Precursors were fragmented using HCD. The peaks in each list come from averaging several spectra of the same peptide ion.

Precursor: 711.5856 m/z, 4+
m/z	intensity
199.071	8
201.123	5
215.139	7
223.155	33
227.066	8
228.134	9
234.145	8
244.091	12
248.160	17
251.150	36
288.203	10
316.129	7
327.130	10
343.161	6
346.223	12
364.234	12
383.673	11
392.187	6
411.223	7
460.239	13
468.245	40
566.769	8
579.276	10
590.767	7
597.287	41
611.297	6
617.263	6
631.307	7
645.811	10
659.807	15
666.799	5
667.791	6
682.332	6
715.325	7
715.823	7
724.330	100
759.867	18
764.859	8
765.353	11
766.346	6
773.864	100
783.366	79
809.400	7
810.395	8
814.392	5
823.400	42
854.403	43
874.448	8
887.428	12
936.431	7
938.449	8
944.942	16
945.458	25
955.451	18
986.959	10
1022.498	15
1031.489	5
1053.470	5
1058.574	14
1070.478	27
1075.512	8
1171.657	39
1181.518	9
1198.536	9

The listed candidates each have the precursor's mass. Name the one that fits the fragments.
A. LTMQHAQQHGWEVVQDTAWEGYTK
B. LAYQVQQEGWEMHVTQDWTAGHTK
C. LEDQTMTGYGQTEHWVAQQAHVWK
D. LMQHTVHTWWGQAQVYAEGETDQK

Select A (LTMQHAQQHGWEVVQDTAWEGYTK).

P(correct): 0.99
Peaks accounted for: 215.139 b2 | 228.134 int. VQ | 244.091 int. QD | 248.160 y2 | 316.129 int. WE | 343.161 int. VQD | 383.673 y6-NH3++ | 392.187 y6++ | 411.223 y3 | 468.245 y4 | 566.769 b10++ | 579.276 y5-H2O | 590.767 y10-H2O++ | 597.287 y5 | 611.297 b5 | 659.807 b11++ | 682.332 b6 | 715.325 b12-H2O++ | 715.823 b12-NH3++ | 724.330 b12++ | 764.859 b13-H2O++ | 765.353 y6-H2O | 766.346 y6-NH3 | 773.864 b13++ | 783.366 y6 | 810.395 b7 | 814.392 b14-H2O++ | 823.400 b14++ | 854.403 y7 | 887.428 b15++ | 936.431 b16-NH3++ | 938.449 b8 | 944.942 b16++ | 945.458 b16++ isotope | 955.451 y8 | 986.959 b17-NH3++ | 1070.478 y9 | 1075.512 b9 | 1181.518 y10-NH3 | 1198.536 y10